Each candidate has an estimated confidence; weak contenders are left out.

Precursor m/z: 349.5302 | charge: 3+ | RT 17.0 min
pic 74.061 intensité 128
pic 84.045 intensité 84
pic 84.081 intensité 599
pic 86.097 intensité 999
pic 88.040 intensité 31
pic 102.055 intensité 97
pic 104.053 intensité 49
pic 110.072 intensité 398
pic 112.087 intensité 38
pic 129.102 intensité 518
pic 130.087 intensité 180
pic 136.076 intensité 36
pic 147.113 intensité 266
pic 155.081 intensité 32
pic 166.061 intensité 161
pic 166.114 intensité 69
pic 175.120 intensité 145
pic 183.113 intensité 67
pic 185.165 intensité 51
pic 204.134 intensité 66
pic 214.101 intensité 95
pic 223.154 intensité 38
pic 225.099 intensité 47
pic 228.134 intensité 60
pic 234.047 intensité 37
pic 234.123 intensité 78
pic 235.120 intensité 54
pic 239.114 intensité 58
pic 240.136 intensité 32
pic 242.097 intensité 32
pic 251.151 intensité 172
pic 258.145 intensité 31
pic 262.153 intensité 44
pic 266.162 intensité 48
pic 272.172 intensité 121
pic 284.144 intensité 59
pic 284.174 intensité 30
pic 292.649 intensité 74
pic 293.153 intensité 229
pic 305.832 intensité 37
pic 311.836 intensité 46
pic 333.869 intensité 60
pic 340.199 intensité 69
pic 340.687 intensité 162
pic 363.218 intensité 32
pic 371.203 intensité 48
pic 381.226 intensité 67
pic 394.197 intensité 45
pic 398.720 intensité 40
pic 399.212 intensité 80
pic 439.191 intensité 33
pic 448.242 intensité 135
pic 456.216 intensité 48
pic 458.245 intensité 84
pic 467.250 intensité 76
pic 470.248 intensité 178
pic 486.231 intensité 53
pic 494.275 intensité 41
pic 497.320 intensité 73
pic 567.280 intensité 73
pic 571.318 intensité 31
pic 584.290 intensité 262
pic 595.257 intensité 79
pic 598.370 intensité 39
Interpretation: IHTGEKPHK
Estimated probability: 0.50
Lower-ranked matches: LHTGEKPHK [0.50]
Mass alone cannot separate the I and L versions.
Assigned peaks (first sequence):
| m/z | ion |
|---|---|
| 74.061 | y1++ |
| 84.045 | imm. E-H2O |
| 84.081 | imm. K-NH3 |
| 86.097 | imm. L/I |
| 102.055 | imm. E |
| 110.072 | imm. H |
| 129.102 | y1-H2O |
| 130.087 | y1-NH3 |
| 147.113 | y1 |
| 223.154 | a2 |
| 251.151 | b2 |
| 266.162 | y2-H2O |
| 284.174 | y2 |
| 311.836 | y8+++ |
| 381.226 | y3 |
| 398.720 | y7++ |
| 458.245 | y8-H2O++ |
| 467.250 | y8++ |

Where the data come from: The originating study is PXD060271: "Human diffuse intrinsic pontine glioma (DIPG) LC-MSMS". Sample organism: Homo sapiens. The proteins were cleaved with trypsin. How were the spectra acquired? On Q Exactive HF, using HCD.